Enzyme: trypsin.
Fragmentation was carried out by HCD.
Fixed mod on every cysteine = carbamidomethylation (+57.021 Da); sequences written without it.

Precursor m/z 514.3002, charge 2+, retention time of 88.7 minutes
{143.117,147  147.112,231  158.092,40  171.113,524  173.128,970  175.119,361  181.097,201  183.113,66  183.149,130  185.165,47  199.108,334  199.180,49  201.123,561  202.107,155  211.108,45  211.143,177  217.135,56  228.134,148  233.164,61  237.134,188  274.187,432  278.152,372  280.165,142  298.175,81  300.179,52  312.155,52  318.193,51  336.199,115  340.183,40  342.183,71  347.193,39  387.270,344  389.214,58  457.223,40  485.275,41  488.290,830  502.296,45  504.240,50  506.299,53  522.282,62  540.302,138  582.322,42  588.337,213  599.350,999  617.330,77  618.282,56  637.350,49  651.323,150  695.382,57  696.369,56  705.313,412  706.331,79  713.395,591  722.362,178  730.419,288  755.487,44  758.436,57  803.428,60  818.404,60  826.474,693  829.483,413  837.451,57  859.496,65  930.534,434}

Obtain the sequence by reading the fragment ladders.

For the precursor at m/z 514.3002 in charge state 2+, the neutral mass is 1026.586 Da.

The y series goes from the C-terminus, and its starting value is water plus a proton (19.018):
y1 147.112: +128.094 = K
y2 278.152: +131.040 = M
y4 488.290: +210.138 = tentatively L/I + P, order unknown
y5 617.330: +129.040 = E
y6 730.419: +113.089 = L/I
y7 829.483: +99.064 = V
y8 930.534: +101.051 = T
Last y -> MH+ (whole peptide): 97.06 = P

b series, read from the N-terminus, beginning at a proton (1.007):
b2 199.108: +198.101 = tentatively P + T, order unknown
b3 298.175: +99.067 = V
b5 540.302: +242.127 = tentatively E + L/I, or K + N, order unknown
b6 637.350: +97.048 = P
From the last b ion to the whole peptide (MH+, less water): 372.23 = a gap (residues unknown)

Joining the ladders at b 637.350 and y 278.152: 113.10 = L/I

The matching peptide is PTVLEPIMK; 1026.578 Da is its calculated mass. The masses do not tell L from I, so that choice is not read from the ladders.

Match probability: 0.90
Assigned peaks: 147.112 = y1, 171.113 = a2, 181.097 = b2-H2O, 199.108 = b2, 278.152 = y2, 280.165 = b3-H2O, 298.175 = b3, 340.183 = int(LEP), 342.183 = int(PIM), 488.290 = y4, 540.302 = b5, 617.330 = y5, 637.350 = b6, 713.395 = y6-NH3, 730.419 = y6, 829.483 = y7, 930.534 = y8